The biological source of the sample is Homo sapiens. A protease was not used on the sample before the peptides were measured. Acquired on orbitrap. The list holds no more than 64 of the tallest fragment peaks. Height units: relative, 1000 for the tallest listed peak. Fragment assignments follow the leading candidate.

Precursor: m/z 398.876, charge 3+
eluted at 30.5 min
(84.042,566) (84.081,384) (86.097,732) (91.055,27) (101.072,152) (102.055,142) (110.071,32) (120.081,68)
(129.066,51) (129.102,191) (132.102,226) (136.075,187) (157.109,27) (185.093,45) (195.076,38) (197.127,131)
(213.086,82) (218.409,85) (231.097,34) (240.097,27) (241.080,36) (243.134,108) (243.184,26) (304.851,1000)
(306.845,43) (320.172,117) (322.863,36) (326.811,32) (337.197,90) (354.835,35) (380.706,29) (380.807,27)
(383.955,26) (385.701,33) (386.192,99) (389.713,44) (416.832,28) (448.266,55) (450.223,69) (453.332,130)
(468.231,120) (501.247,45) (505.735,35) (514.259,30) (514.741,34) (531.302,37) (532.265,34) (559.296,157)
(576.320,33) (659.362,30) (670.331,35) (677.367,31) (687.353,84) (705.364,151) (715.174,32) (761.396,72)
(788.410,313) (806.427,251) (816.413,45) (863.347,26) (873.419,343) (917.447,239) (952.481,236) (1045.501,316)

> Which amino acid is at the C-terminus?
Residue: leucine or isoleucine (L/I).

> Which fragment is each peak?
132.102: y1 +L
320.172: b2 +RY
448.266: b3 +K
576.320: b4 +Q
705.364: b5 +E
806.427: b6 +T
468.231: b7++ +E
532.265: b8++ +Q
243.134: y2-NH3
559.296: b4-NH3
687.353: b5-H2O
788.410: b6-H2O
917.447: b7-H2O
1045.501: b8-H2O
84.081: immonium K-NH3
86.097: immonium L/I
101.072: immonium Q
102.055: immonium E
136.075: immonium Y

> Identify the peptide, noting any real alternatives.
RYKQETEQL
Conf.: 99%

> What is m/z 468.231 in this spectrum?
What appears at m/z 468.231 is b7++, namely the first 7 residues (RYKQETE), charge 2+.

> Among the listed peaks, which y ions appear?
y1.